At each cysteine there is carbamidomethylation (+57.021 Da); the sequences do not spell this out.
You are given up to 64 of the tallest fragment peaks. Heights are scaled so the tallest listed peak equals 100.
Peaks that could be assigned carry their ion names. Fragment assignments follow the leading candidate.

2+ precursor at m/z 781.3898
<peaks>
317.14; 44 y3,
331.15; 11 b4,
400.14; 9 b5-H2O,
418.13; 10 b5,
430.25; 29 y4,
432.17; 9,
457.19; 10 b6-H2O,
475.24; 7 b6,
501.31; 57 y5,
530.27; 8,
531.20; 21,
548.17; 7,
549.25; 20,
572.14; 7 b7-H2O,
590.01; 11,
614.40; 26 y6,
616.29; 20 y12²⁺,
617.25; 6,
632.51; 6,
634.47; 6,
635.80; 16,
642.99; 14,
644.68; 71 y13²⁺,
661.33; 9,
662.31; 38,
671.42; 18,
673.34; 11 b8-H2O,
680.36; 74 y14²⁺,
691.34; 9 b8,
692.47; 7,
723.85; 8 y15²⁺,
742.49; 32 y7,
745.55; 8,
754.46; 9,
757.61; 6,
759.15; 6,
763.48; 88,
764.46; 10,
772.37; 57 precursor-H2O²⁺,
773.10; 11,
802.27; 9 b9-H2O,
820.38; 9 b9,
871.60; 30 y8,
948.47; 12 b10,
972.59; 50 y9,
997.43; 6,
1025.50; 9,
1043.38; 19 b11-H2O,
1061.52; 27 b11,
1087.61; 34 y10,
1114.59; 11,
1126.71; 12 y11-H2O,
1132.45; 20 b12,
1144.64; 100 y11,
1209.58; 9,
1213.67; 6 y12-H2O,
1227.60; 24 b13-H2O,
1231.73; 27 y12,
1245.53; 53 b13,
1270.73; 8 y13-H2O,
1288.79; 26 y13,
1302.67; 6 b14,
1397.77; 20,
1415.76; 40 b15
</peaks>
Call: DSAGSGDTEQIALGIK 0.99
Elemental formula: C64H108N18O27
Monoisotopic mass: 1560.7631 Da
Intensity explained: 72%
Backbone bonds with an ion: 15 of 15
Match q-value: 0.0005
Precursor neutral mass: 1560.765 Da

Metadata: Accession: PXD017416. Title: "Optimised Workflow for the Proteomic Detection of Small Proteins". The biological material was derived from Bacillus subtilis subsp. subtilis str. 168. Cleavage enzyme: trypsin. Fragmented by CID. Fragment tolerance: 0.5 m/z.